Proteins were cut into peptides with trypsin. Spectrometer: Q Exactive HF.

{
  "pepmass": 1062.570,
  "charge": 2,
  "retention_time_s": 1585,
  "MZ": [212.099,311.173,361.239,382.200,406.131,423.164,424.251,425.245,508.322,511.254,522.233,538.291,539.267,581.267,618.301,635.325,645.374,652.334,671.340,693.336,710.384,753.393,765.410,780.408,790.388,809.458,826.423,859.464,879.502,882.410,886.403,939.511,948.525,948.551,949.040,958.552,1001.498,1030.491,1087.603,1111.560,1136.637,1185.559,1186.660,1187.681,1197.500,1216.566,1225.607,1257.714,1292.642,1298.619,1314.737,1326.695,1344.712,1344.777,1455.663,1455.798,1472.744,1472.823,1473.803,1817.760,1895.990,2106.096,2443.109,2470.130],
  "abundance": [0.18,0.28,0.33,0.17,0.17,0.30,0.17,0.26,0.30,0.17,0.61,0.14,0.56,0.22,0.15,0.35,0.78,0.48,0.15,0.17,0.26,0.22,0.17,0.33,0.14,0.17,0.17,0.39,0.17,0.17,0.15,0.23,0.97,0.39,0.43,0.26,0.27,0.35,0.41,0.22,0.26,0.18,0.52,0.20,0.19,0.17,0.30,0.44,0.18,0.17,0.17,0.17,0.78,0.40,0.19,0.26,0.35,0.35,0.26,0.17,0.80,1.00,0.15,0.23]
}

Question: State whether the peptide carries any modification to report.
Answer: No modification to report.

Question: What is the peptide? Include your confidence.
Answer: NNPGGVLQSAVEVVDHFITK
Match probability: 99%

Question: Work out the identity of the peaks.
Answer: [(361.239, "y3"), (508.322, "y4"), (645.374, "y5"), (859.464, "y7"), (958.552, "y8"), (1087.603, "y9"), (1186.660, "y10"), (1257.714, "y11"), (1344.712, "y12"), (1895.990, "y18"), (948.525, "y18++"), (539.267, "b6"), (652.334, "b7"), (780.408, "b8"), (1326.695, "y12-H2O"), (939.511, "y18-H2O++"), (423.164, "b5-NH3"), (522.233, "b6-NH3"), (635.325, "b7-NH3"), (311.173, "internal PGGV")]

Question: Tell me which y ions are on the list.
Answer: y3, y4, y5, y7, y8, y9, y10, y11, y12 and y18.

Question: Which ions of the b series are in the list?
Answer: b6, b7 and b8.

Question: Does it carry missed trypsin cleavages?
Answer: Zero.

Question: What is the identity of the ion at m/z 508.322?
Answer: Ion: y4. m/z: 508.322. Corresponds to the last 4 residues (FITK), charge 1+.